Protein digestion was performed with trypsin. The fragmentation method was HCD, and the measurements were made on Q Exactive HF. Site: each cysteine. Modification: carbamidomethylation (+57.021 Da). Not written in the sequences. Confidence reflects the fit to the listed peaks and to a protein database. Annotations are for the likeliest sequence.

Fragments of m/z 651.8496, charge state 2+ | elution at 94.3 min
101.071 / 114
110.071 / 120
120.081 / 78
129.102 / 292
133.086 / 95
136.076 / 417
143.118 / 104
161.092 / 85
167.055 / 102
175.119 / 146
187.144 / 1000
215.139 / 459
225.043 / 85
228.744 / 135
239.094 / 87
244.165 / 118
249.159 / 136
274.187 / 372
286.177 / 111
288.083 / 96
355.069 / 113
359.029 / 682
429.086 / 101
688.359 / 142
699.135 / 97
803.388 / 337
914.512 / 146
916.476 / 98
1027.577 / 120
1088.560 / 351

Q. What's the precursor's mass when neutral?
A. The expression (m/z − 1.00728) × 2 evaluates to 1301.685 Da.

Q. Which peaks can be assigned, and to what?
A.
- 175.119: y1 +R
- 274.187: y2 +V
- 688.359: y6
- 803.388: y7 +N[Deamidated]
- 916.476: y8 +L
- 1088.560: y10 +AT
- 215.139: b2 +TI
- 286.177: b3 +A
- 187.144: a2

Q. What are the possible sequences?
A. {"TIATLN[Deamidated]GLEDVR": "very strong"}

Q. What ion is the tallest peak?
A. Identity of m/z 187.144: a2 - the first 2 residues (TI), charge 1+, minus CO.

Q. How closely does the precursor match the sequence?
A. Expected m/z 651.8486; deviation +1.5 ppm.

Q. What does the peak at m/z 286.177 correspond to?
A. m/z 286.177 is labelled b3, which refers to the first 3 residues (TIA), charge 1+.

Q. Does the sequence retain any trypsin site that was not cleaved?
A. None were missed.